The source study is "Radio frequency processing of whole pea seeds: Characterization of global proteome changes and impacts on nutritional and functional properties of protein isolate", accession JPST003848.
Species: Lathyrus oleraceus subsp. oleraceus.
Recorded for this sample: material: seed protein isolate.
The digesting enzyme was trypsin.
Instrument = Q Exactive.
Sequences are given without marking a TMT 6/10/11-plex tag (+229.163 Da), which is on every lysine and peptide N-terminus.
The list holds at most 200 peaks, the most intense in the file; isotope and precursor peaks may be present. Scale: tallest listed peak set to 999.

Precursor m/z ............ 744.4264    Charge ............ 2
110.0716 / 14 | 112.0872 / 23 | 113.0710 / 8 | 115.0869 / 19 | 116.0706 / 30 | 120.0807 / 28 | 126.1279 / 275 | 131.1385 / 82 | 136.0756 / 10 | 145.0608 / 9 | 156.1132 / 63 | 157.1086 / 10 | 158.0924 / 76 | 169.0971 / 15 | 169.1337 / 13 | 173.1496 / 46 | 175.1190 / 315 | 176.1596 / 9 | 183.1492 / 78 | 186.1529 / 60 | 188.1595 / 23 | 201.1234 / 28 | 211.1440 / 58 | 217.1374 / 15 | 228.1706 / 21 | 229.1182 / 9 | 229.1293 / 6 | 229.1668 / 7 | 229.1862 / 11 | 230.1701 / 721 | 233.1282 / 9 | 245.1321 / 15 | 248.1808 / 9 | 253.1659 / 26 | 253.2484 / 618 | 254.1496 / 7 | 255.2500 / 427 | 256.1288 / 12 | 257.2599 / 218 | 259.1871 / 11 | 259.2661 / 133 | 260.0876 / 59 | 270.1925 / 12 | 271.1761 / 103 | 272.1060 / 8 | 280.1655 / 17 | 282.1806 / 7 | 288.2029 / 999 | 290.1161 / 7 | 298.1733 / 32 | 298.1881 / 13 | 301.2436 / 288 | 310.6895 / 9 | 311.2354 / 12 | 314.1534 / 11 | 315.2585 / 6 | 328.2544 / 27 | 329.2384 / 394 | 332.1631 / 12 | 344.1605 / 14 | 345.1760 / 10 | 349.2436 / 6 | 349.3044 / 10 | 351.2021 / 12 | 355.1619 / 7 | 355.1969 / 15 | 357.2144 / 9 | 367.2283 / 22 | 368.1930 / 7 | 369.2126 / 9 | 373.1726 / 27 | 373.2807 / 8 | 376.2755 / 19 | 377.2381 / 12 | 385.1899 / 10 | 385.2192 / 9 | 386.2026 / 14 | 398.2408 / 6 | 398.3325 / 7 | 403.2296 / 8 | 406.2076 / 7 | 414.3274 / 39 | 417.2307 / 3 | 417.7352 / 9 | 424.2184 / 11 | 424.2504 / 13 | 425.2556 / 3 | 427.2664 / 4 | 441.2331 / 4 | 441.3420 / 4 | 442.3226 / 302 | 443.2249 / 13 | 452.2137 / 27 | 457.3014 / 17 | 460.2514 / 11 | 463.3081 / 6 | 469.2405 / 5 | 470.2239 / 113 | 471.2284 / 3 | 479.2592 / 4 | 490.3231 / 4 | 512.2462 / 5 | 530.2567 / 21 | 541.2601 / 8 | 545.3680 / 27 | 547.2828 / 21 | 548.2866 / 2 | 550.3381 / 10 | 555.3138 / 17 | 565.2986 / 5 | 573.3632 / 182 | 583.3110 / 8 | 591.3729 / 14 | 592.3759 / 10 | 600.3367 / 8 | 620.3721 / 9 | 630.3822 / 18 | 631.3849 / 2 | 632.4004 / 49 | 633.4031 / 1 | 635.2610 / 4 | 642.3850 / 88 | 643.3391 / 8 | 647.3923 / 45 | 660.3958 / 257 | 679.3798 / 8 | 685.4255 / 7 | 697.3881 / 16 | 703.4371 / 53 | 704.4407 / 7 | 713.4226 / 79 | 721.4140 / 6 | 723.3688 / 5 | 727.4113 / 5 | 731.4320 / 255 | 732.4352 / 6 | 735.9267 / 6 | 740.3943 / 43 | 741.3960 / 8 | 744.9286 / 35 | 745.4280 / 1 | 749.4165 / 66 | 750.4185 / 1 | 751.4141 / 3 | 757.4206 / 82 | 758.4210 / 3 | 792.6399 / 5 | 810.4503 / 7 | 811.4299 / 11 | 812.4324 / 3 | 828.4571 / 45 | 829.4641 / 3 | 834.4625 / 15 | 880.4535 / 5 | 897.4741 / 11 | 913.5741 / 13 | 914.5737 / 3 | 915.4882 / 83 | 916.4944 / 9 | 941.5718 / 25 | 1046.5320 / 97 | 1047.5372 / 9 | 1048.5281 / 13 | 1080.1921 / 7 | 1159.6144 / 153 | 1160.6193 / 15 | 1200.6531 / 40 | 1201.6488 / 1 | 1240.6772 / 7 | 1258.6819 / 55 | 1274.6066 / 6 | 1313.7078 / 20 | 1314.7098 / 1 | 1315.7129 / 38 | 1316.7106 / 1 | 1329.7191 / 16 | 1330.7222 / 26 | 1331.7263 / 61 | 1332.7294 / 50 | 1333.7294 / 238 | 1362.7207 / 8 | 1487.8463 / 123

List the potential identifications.
  VLMSAPLSGDLR - very strong

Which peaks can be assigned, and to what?
112.09 = imm. R-NH3, 126.13 = reporter, 131.14 = reporter, 145.06 = internal-SG, 157.11 = y1-H2O, 158.09 = y1-NH3, 169.10 = internal-AP, 175.12 = y1, 183.15 = internal-PL-CO, 201.12 = internal-LS, 211.14 = internal-PL, 217.14 = internal-LM-CO, 229.12 = internal-DL, 230.17 = tag ion, 245.13 = internal-LM, 256.13 = internal-SAP, 260.09 = internal-SGD, 270.19 = y2-H2O, 271.18 = y2-NH3, 272.11 = internal-MSA-H2O, 282.18 = internal-APL, 288.20 = y2, 290.12 = internal-MSA, 301.24 = a1, 314.15 = internal-LMS-H2O, 329.24 = b1, 332.16 = internal-LMS, 355.20 = internal-PLSG, 369.21 = internal-SAPL, 373.17 = internal-LSGD, 385.22 = y3-H2O, 386.20 = y3-NH3, 403.23 = y3, 414.33 = a2, 442.32 = b2, 443.22 = y4-NH3, 460.25 = y4, 470.22 = internal-PLSGD, 471.23 = internal-PLSGD M+1, 530.26 = y5-NH3, 545.37 = a3, 547.28 = y5, 548.29 = y5 M+1, 573.36 = b3, 583.31 = internal-PLSGDL, 632.40 = a4, 633.40 = a4 M+1, 642.39 = b4-H2O, 643.34 = y6-NH3, 660.40 = b4, 703.44 = a5, 704.44 = a5 M+1, 713.42 = b5-H2O, 731.43 = b5, 732.44 = b5 M+1, 740.39 = y7-NH3, 741.40 = y7-NH3 M+1, 757.42 = y7, 758.42 = y7 M+1, 810.45 = y8-H2O, 811.43 = y8-NH3, 812.43 = y8-NH3 M+1, 828.46 = y8, 829.46 = y8 M+1, 897.47 = y9-H2O, 913.57 = a7, 914.57 = a7 M+1, 915.49 = y9, 916.49 = y9 M+1, 941.57 = b7, 1046.53 = y10, 1047.54 = y10 M+1, 1159.61 = y11, 1160.62 = y11 M+1, 1200.65 = b10, 1201.65 = b10 M+1, 1487.85 = precursor

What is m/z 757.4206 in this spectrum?
The ion at m/z 757.4206 is y7, corresponding to the last 7 residues (PLSGDLR), charge 1+.